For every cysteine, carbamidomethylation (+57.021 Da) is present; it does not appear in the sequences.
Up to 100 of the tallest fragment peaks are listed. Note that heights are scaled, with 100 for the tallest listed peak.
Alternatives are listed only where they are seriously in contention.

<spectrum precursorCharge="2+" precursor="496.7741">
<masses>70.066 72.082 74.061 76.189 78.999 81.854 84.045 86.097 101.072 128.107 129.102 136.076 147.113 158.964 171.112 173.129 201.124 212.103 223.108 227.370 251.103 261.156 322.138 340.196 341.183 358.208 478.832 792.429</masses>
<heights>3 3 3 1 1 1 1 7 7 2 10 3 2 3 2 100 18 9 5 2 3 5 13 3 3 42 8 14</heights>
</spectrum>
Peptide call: TVSYALPNK (prob. 95%)
Modified residues: none | Calculated mass: 991.5338 Da | Precursor mass error: -0.2 ppm | Intensity explained: 90% | Backbone bonds with an ion: 4 of 8 | From protein: Uricase (BJF96_g1871, A0A2J8EDF5) | Location: 245-253 | Species: Verticillium dahliae | Stretches of unproven order: T1-V2, S3-L6
Peak annotations: y1 (147.113); y2 (261.156); y3 (358.208); y7 (792.429); b2 (201.124); y1-H2O (129.102); y3-H2O (340.196); y3-NH3 (341.183); a1 (74.061); a2 (173.129); PN internal (212.103); SY-CO internal (223.108); SY internal (251.103); SYA internal (322.138); imm(P) (70.066); imm(V) (72.082); imm(L/I) (86.097); imm(Y) (136.076)

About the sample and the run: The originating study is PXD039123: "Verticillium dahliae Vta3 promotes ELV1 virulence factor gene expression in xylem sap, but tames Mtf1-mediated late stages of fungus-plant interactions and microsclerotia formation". The biological source of the sample is Verticillium dahliae JR2. The study examines how the transcription factor Vta3 of the tomato wilt fungus Verticillium dahliae controls virulence genes and the regulator Mtf1. For proteomics, GFP-Trap pull-downs from the wild type, a free-GFP strain and a Vta3-GFP strain tested whether Mtf1 co-purifies with Vta3. Protease for the digest: trypsin. Spectra were acquired on Q Exactive HF. These are deconvoluted peaks, so an ion of higher charge, the precursor included, can appear at its 1+ m/z.